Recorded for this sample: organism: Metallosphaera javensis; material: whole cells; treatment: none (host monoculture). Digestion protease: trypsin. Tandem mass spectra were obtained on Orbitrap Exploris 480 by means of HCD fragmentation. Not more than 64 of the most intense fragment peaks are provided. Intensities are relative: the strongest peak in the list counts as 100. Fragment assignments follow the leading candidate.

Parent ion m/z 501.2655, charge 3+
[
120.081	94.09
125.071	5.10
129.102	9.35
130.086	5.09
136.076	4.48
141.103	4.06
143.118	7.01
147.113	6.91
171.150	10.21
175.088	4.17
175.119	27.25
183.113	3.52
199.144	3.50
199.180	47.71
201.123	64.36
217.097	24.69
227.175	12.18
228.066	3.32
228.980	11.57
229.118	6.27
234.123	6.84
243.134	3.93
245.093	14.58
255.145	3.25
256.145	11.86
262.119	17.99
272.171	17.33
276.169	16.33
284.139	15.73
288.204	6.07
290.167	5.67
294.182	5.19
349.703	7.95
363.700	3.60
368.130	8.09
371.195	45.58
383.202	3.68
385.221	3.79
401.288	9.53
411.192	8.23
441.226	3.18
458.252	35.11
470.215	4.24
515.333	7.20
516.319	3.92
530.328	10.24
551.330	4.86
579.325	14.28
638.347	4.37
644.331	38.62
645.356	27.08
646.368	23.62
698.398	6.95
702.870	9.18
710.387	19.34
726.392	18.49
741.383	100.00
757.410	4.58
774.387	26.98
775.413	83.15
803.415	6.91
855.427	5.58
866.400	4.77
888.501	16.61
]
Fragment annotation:
mz,ion
175.119,y1
288.204,y2
401.288,y3
530.328,y4
645.356,y5
638.347,y10++
702.870,y11++
383.202,b3
579.325,b5
290.167,b5++
726.392,b6
363.700,b6++
551.330,a5
698.398,a6
120.081,imm(F)
Sequence: PERPVFMDELLR
Est. probability: 99%
Modified residues: none | Elemental formula: C67H108N18O19S | Calculated mass: 1500.7759 Da | Precursor error: -0.8 ppm | Bond coverage: 10 of 11 | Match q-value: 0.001 | Specificity: one end was not made by the enzyme | Residues the ladder does not order: P4-V5